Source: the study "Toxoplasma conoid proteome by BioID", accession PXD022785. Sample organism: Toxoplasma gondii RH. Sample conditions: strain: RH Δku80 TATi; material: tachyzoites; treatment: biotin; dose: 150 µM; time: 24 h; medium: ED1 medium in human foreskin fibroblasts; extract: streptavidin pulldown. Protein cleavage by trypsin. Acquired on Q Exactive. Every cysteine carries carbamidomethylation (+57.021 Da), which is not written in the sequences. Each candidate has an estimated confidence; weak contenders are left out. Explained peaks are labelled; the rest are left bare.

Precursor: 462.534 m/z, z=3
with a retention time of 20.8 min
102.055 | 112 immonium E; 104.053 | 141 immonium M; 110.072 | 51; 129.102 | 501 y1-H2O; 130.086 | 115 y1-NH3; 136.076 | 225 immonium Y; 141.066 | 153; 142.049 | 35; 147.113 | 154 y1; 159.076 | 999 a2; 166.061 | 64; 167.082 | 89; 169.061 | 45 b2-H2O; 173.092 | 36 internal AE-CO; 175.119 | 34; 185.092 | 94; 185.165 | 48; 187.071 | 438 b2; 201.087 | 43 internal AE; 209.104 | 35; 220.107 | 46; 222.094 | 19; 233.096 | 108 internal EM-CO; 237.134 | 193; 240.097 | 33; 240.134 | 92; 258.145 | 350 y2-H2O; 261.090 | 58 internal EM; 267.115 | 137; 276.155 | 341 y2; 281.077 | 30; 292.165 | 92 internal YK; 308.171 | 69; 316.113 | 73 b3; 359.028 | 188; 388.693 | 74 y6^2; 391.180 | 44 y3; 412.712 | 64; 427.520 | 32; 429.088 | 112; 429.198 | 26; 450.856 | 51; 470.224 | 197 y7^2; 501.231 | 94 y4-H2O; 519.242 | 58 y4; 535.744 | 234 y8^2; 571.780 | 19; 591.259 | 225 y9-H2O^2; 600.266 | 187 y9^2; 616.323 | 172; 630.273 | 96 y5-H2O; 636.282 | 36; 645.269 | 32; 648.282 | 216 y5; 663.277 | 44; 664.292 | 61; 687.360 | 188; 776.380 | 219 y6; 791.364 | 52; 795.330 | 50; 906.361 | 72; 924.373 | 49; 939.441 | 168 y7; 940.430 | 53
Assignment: DAEMYKEQDEK (prob. 0.99)
Chemical formula: C57H88N14O24S
Share of listed intensity explained: 69%
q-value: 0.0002
Protein match: Heat shock protein (BN1205_000570, B6KHU4)
Location: 618-628
Measured neutral mass: 1384.580 Da
Stretches of unproven order: D1-A2